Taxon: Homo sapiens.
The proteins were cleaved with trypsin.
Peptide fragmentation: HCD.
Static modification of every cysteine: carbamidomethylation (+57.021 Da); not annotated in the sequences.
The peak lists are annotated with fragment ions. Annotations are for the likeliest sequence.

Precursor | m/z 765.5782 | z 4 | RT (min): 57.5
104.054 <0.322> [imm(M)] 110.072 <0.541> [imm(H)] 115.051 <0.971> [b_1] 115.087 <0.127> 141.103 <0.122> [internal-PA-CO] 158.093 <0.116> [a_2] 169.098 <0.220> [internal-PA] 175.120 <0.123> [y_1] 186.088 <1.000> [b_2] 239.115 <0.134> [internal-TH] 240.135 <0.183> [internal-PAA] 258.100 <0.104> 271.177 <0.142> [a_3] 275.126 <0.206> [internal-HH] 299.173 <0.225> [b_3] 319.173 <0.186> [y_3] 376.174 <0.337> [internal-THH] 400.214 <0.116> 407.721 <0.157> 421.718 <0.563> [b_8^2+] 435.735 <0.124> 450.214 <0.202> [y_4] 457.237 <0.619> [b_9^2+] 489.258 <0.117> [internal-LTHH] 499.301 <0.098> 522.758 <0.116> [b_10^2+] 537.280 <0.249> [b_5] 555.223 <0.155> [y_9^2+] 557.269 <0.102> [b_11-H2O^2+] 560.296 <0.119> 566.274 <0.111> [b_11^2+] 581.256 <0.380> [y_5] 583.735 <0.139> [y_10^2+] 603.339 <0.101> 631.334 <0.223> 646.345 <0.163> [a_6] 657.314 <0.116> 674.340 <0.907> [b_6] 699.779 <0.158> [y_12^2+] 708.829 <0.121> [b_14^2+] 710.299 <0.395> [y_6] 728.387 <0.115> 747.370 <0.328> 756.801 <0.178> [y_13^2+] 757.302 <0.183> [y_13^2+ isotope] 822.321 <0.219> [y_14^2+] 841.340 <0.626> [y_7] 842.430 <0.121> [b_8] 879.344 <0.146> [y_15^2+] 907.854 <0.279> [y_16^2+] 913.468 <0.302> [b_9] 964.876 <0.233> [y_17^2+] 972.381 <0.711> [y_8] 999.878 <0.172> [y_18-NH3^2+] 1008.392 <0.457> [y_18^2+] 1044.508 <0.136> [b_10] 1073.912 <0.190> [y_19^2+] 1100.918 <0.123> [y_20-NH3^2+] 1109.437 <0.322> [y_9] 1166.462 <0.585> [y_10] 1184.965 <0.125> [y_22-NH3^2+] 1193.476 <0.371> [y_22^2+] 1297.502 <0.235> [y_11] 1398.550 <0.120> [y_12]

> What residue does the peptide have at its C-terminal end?
It is arginine (R).

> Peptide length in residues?
28 residues long.

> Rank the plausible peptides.
[Carbamyl]-AALTHHPAAMSNGNMNTMGHMMEMMGSR
Conf.: secure, 99%

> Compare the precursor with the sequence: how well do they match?
The m/z calculates to 765.5718, so the error is +8.4 ppm.

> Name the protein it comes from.
Cyclic AMP-responsive element-binding protein 5 (CREB5, Q02930), residues 238 to 265.